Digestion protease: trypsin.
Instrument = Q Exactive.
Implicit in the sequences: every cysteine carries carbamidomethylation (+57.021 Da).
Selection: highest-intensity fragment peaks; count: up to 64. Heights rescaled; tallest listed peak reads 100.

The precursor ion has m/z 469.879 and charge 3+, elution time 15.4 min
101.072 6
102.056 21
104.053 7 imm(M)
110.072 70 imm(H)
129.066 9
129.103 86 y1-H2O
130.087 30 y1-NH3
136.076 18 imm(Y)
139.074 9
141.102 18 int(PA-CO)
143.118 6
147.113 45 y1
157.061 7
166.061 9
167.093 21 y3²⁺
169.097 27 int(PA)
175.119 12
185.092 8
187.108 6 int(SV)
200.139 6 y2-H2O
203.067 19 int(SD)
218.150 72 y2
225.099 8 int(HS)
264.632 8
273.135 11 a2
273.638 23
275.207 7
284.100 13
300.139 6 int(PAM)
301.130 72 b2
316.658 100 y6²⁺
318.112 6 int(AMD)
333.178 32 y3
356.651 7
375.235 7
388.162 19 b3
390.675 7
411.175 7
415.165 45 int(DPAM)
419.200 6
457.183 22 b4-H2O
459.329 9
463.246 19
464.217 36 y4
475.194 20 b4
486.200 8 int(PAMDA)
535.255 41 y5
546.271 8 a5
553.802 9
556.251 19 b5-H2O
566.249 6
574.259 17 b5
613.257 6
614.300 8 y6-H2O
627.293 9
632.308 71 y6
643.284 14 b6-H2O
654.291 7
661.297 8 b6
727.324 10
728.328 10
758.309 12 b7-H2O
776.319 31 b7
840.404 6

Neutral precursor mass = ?
Result 1406.615 Da; calc: (m/z − 1.00728) × 3.

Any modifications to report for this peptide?
No reportable modification.

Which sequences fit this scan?
YHSSVSDPAMDAK (near certain)

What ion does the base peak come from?
m/z 316.658 represents y6²⁺, namely the last 6 residues (PAMDAK), charge 2+.

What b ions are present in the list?
b2, b3, b4, b5, b6 and b7.

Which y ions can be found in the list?
y1, y2, y3, y4, y5 and y6.